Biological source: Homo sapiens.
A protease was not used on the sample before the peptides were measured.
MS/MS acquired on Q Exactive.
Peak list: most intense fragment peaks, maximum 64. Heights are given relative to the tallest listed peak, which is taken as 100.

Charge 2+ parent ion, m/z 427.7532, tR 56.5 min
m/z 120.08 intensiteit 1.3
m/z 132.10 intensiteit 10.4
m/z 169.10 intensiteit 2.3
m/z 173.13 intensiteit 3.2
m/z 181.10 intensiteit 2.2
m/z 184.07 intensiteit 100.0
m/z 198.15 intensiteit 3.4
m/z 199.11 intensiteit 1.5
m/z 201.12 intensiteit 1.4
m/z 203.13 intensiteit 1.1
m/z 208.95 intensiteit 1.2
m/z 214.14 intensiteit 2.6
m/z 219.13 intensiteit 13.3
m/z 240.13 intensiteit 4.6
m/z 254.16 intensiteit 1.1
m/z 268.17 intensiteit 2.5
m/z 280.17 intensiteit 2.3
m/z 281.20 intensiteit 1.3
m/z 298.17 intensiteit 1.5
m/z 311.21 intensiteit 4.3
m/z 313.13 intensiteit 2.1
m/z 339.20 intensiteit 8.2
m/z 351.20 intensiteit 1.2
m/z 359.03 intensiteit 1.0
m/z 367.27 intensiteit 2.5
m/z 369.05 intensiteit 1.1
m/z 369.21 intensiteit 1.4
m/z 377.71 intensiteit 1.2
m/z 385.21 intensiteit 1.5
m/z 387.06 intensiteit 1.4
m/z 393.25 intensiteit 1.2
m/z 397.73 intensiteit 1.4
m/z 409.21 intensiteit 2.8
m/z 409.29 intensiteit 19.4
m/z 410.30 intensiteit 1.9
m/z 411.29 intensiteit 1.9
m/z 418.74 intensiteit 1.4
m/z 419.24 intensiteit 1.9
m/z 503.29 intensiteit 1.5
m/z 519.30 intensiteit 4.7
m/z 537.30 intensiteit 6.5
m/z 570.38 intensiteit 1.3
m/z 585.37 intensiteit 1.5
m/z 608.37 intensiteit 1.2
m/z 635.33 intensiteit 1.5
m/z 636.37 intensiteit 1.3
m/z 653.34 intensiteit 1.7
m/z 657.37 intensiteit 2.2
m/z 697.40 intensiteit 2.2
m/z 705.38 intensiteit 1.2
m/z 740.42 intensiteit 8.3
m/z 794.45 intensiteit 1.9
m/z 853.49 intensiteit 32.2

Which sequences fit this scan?
APAVPTVSL, 99%

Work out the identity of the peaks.
132.10 = y1, 169.10 = b2, 201.12 = y2-H2O, 219.13 = y2, 240.13 = b3, 268.17 = int(PAV), 280.17 = int(VPT-H2O), 298.17 = int(VPT), 311.21 = a4, 339.20 = b4, 369.21 = int(AVPT), 385.21 = int(PTVS), 419.24 = precursor-NH3++, 519.30 = b6-H2O, 537.30 = b6, 636.37 = b7

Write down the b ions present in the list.
b2, b3, b4, b6 and b7.